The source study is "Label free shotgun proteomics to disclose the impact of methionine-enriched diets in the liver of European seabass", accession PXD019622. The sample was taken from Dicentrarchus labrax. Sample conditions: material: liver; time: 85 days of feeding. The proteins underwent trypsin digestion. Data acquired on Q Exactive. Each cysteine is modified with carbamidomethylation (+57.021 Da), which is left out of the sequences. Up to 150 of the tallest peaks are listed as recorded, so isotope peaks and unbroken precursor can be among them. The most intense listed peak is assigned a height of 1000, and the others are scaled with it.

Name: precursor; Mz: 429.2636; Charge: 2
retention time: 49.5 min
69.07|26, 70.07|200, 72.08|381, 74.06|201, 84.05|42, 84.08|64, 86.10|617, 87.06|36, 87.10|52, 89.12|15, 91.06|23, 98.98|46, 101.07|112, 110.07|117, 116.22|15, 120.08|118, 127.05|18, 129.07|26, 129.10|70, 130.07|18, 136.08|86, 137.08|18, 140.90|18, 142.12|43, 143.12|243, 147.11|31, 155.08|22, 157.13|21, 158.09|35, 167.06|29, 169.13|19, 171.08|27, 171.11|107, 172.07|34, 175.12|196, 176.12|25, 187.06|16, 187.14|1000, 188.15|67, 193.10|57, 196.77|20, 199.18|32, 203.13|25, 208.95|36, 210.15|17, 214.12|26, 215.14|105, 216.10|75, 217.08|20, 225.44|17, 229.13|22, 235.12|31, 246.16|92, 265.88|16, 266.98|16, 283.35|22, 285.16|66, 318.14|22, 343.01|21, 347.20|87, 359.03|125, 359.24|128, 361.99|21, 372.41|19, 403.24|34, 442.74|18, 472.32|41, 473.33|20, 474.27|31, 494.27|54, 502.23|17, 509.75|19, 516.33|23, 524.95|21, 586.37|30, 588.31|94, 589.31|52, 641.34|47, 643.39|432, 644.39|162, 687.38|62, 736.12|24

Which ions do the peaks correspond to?
175.12 (y1) | 246.16 (y2) | 359.24 (y3) | 472.32 (y4) | 586.37 (y5) | 643.39 (y6) | 215.14 (b2) | 158.09 (y1-NH3) | 229.13 (y2-NH3) | 74.06 (a1) | 187.14 (a2) | 143.12 (internal-IG-CO) | 171.11 (internal-IG) | 172.07 (internal-GN) | 285.16 (internal-IGN) | 86.10 (imm. L/I) | 87.06 (imm. N) | 87.10 (imm. L/I iso1) | 176.12 (y1 iso1) | 188.15 (a2 iso1) | 473.33 (y4 iso1) | 644.39 (y6 iso1)

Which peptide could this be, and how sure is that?
TIGNLIAR
Match confidence: 0.99

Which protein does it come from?
Protein phosphatase 6 regulatory subunit 2 (ppp6r2a, A0A8P4KSE6), residues 127 to 134.

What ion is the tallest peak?
m/z 187.14 corresponds to a2, i.e. the first 2 residues (TI), charge 1+, minus CO.

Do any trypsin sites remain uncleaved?
None present.